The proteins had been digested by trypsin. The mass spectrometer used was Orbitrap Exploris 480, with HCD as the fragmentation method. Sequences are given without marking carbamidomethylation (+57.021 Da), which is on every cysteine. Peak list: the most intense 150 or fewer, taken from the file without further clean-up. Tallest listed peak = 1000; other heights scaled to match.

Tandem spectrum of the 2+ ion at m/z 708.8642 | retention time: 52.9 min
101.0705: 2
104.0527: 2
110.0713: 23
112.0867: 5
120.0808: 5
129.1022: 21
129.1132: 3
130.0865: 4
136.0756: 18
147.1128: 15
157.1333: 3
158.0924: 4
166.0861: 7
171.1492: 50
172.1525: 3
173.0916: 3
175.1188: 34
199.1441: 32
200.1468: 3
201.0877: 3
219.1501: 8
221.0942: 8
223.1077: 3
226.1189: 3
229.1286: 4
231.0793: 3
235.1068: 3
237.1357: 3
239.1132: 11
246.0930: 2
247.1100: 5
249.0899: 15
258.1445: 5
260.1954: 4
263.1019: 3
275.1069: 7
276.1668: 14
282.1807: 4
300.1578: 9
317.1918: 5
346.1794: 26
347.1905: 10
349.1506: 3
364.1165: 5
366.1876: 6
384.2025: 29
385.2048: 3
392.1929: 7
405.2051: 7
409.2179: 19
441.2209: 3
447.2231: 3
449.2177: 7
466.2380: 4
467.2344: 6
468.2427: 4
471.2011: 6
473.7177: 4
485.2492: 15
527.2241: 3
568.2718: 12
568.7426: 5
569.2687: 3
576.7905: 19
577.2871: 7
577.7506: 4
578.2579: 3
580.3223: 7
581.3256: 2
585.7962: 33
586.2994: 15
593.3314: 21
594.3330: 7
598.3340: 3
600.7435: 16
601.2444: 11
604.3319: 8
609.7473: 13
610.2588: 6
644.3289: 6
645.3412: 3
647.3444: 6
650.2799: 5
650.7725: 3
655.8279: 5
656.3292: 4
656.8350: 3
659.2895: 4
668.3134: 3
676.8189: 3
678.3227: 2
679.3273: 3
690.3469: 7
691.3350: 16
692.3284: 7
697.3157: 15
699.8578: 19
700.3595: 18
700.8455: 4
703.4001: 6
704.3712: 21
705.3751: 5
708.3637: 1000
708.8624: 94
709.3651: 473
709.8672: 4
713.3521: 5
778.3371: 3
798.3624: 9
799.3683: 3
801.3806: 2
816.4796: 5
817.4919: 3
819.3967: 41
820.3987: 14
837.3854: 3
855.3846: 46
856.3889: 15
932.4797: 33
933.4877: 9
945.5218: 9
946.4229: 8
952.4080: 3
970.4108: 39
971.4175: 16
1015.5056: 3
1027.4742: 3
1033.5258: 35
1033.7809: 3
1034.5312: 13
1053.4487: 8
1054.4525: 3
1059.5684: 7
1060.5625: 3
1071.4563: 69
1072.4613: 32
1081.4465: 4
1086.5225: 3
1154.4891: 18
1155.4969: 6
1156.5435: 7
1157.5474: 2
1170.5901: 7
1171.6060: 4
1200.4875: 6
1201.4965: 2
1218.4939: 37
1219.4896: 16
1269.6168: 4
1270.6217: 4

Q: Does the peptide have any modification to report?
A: Yep: deamidation on N6.

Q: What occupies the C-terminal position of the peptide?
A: Residue: arginine (R).

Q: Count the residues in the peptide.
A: The peptide is 14 residues long.

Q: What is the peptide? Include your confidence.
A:
* FVHTLN(deam)GSGTAVGR (prob. 99%)

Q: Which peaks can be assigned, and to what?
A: Imm-H 110.0713, Imm-R-NH3 112.0867, Imm-F 120.0808, Imm-R 129.1132, y1-NH3 158.0924, y1 175.1188, a2 219.1501, b3-H2O 366.1876, b3 384.2025, b3+i 385.2048, b4-H2O 467.2344, b4 485.2492, y12-H2O(2+) 576.7905, y12-H2O(2+)+i 577.2871, b5-H2O 580.3223, b5-H2O+i 581.3256, y12(2+) 585.7962, y12(2+)+i 586.2994, b5 598.3340, y7 647.3444, precursor-H2O(2+) 699.8578, precursor-H2O(2+)+i 700.3595, y8 704.3712, y8+i 705.3751, precursor(2+) 708.8624, y9-H2O 801.3806, y9 819.3967, y9+i 820.3987, y10 932.4797, y10+i 933.4877, y11-H2O 1015.5056, y11 1033.5258, y11+i 1034.5312, b11 1086.5225, y12 1170.5901